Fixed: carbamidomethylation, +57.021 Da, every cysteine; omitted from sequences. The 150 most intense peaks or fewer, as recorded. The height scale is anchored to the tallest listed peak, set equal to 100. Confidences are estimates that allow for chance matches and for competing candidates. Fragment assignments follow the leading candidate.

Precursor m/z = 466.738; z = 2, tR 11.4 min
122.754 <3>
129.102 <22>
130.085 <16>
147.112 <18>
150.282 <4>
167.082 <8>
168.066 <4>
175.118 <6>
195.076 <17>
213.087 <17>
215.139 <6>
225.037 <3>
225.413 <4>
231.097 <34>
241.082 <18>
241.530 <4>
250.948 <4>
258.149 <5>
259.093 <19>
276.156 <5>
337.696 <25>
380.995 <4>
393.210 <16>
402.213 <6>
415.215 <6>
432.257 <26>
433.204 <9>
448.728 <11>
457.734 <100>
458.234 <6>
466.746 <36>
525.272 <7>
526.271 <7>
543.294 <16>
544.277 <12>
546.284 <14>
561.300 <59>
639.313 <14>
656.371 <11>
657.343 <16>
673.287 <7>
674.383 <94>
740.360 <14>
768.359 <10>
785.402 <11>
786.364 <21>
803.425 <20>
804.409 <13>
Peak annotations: 147.11 = y1 +K; 276.16 = y2 +E; 432.26 = y3 +R; 561.30 = y4 +E; 674.38 = y5 +L; 337.70 = y5^2; 803.43 = y6 +E; 402.21 = y6^2; 259.09 = b2 +EE; 786.36 = b6; 129.10 = y1-H2O; 130.09 = y1-NH3; 543.29 = y4-H2O; 544.28 = y4-NH3; 656.37 = y5-H2O; 393.21 = y6-H2O^2; 241.08 = b2-H2O; 639.31 = b5-H2O; 768.36 = b6-H2O; 231.10 = a2; 457.73 = p-H2O^2; 458.23 = p-H2O^2+i
Best match: EELEREK
Probability: 99%
Modified residues: none
Elemental formula: C38H65N11O16
Calculated mass: 931.4611 Da
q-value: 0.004

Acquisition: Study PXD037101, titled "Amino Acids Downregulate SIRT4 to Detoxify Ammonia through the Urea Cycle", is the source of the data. The sample was obtained from Mus musculus. Experimental condition: material: liver; extract: carbamyl-lysine peptide immunoenrichment. Digestion of the proteins employed trypsin. Spectra from Orbitrap Fusion Lumos, fragmentation method HCD.